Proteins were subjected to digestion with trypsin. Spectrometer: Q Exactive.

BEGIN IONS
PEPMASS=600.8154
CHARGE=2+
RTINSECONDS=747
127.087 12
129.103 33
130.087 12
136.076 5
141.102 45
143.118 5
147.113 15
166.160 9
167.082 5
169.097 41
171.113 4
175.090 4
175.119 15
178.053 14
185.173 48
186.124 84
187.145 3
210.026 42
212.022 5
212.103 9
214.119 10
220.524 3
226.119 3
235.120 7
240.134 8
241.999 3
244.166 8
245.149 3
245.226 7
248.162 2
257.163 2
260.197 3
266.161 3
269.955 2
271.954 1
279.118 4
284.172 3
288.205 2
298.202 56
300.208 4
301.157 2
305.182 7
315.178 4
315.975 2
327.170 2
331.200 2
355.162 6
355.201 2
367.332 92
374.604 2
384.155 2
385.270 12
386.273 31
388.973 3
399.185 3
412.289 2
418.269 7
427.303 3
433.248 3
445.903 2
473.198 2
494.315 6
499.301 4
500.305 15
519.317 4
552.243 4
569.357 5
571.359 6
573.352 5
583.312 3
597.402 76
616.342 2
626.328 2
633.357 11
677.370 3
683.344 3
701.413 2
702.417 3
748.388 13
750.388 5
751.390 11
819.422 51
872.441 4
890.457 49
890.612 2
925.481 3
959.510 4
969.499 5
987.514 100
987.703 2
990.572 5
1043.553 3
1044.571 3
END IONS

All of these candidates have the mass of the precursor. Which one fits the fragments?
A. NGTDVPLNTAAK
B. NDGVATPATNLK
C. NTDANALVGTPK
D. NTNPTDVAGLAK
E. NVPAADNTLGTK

Candidate E. A count of matched b and y ions gives 1 for A, 2 for B, 2 for C, 1 for D and 11 for E.

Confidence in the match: 99%
Peak assignments: y1-18 = 129.10, y1-17 = 130.09, y1 = 147.11, a2 = 186.12, b2 = 214.12, PAA internal = 240.13, y2 = 248.16, y3 = 305.18, PAAD internal = 355.16, y4 = 418.27, y5 = 519.32, y6 = 633.36, y7 = 748.39, y8 = 819.42, y9-18 = 872.44, y9 = 890.46, y10-18 = 969.50, y10 = 987.51